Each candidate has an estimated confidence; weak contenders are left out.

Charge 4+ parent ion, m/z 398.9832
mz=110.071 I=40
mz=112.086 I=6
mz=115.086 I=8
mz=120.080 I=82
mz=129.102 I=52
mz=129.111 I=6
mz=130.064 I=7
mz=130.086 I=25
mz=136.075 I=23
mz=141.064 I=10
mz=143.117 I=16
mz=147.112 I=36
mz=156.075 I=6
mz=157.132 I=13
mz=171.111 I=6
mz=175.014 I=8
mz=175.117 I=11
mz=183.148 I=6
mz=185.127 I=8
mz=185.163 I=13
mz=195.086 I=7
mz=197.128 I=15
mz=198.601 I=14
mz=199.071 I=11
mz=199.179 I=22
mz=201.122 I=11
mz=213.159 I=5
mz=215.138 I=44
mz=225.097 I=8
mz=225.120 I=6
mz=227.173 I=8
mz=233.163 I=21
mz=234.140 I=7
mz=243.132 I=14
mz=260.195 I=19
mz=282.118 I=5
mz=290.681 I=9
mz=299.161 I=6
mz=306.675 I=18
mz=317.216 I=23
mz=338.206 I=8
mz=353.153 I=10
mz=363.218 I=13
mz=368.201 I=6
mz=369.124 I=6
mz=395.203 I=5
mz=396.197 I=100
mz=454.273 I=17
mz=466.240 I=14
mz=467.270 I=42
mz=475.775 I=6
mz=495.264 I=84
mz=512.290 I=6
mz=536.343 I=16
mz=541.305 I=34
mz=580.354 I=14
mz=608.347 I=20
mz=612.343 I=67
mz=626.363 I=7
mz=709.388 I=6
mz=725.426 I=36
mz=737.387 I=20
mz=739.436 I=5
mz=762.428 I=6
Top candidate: EGARVIELLASHGLK [firm]
Mods: none
Formula: C70H121N21O21
Precursor mass error: -0.6 ppm
Intensity explained: 69%
Assigned peaks:
110.07,Imm-H
112.09,Imm-R-NH3
129.10,y1-H2O
129.11,Imm-R
130.09,y1-NH3
143.12,int. GL-CO
147.11,y1
157.13,int. LA-CO
171.11,int. GL
185.13,int. LA
185.16,int. VI-CO
195.09,int. HG
198.60,b4-H2O²⁺
199.18,int. LL-CO
213.16,int. VI
215.14,int. IE-CO
225.10,int. SH
225.12,int. IE-H2O
227.17,int. LL
243.13,int. IE
260.20,y2
282.12,int. SHG
306.68,y6²⁺
317.22,y3
353.15,int. ASHG
363.22,y7²⁺
395.20,int. SHGL
396.20,b4-H2O
454.27,y4
495.26,b5-H2O
541.31,y5
608.35,b6-H2O
612.34,y6
626.36,b6
725.43,y7
737.39,b7-H2O

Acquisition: The peptides come from proteins digested with trypsin. The mass spectrometer used was Q Exactive Plus, with HCD as the fragmentation method.